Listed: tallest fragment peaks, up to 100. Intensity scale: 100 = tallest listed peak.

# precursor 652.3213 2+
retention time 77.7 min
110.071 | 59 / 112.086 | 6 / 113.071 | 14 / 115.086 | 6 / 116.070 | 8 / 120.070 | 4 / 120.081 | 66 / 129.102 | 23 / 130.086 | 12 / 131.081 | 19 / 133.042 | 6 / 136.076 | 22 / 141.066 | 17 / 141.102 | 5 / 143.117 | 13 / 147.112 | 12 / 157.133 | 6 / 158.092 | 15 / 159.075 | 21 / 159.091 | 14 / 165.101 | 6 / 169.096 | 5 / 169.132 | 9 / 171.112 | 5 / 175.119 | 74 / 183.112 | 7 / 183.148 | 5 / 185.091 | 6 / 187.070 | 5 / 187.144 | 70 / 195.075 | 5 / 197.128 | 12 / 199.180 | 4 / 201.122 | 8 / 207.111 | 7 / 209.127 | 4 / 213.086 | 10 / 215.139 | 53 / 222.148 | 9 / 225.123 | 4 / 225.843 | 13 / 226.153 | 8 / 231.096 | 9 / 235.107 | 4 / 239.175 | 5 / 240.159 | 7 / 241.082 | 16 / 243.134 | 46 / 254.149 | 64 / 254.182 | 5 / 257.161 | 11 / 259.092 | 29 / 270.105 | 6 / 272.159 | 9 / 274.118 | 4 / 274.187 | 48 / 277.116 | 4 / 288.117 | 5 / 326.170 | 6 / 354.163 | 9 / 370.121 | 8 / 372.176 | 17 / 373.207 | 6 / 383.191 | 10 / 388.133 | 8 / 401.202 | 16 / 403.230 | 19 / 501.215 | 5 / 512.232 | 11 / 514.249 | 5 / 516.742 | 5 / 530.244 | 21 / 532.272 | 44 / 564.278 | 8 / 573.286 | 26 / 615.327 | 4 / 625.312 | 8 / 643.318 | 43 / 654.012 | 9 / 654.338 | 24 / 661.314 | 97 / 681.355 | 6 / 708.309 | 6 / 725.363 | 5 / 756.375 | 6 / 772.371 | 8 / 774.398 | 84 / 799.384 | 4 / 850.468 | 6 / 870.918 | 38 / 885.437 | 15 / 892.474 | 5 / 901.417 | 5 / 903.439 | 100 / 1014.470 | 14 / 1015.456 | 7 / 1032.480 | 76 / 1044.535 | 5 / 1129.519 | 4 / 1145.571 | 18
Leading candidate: GTLEEIEEEVR (almost certain, 99%)
Theoretical neutral mass: 1302.6303 Da
Share of listed intensity explained: 66%
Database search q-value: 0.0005
Protein's organism: Homo sapiens
Cleavage: one end was not made by the enzyme
Residues the ladder does not order: G1-T2
Annotated peaks:
m/z 112.086: Imm-R-NH3
m/z 131.081: a2
m/z 141.066: b2-H2O
m/z 158.092: y1-NH3
m/z 159.075: b2
m/z 175.119: y1
m/z 187.144: int. TL-CO
m/z 197.128: int. TL-H2O
m/z 215.139: int. TL
m/z 225.123: int. LE-H2O
m/z 231.096: int. EE-CO
m/z 241.082: int. EE-H2O
m/z 243.134: int. LE
m/z 254.149: b3-H2O
m/z 257.161: y2-NH3
m/z 259.092: int. EE
m/z 272.159: b3
m/z 274.187: y2
m/z 354.163: int. LEE-H2O
m/z 370.121: int. EEE-H2O
m/z 372.176: int. LEE
m/z 373.207: a4
m/z 383.191: b4-H2O
m/z 388.133: int. EEE
m/z 401.202: b4
m/z 403.230: y3
m/z 501.215: int. EEIE
m/z 512.232: b5-H2O
m/z 516.742: y8++
m/z 530.244: b5
m/z 532.272: y4
m/z 564.278: y9-H2O++
m/z 573.286: y9++
m/z 625.312: b6-H2O
m/z 661.314: y5
m/z 772.371: b7
m/z 774.398: y6
m/z 885.437: y7-H2O
m/z 901.417: b8
m/z 903.439: y7
m/z 1014.470: y8-H2O
m/z 1015.456: y8-NH3
m/z 1032.480: y8
m/z 1129.519: b10
m/z 1145.571: y9

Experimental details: Sample species: Homo sapiens. Sample details: strain: Expi293F; material: purified recombinant PBAF complex bound to acetylated nucleosome; treatment: DSS cross-linking with ADP-BeF3. Peptides were produced with trypsin as the protease. These are HCD spectra acquired on Q Exactive.